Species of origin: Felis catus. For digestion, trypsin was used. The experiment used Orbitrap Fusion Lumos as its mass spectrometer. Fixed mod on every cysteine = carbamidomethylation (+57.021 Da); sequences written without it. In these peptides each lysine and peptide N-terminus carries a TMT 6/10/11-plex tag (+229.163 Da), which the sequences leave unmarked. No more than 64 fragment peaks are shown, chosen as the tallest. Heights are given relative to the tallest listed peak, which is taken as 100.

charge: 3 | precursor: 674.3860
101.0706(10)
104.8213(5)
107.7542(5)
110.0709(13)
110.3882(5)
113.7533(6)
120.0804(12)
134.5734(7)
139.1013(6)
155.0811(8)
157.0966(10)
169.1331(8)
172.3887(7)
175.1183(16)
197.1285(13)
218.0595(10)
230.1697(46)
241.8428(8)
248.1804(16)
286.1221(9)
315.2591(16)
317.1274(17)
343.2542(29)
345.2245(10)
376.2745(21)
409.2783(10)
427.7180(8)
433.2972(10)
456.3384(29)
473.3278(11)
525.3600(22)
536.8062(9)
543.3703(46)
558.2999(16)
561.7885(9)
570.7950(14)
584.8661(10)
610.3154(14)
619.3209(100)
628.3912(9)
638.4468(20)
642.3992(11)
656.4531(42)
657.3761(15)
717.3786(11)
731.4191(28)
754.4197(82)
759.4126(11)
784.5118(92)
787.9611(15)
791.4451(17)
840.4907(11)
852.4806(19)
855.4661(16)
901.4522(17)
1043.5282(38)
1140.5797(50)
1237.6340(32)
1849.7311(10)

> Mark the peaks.
immonium Q: 101.07
int. PG: 155.08
int. PV-CO: 169.13
y1: 175.12
int. PV: 197.13
whole tag: 230.17
int. PGM: 286.12
a1: 315.26
b1: 343.25
b2: 456.34
b3-H2O: 525.36
b3: 543.37
y5: 558.30
y11-H2O++: 561.79
y11++: 570.80
y12-H2O++: 610.32
y12++: 619.32
b4-H2O: 638.45
b4: 656.45
y7: 754.42
b5: 784.51
y8: 855.47
y10: 1043.53
y11: 1140.58
y12: 1237.63

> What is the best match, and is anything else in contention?
#1 LISLQPPGMTPVSQAPR - secure, 99%

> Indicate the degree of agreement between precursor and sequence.
Using the theoretical m/z of 674.3854, one obtains an error of +1.0 ppm.

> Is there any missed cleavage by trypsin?
Missed sites: 0.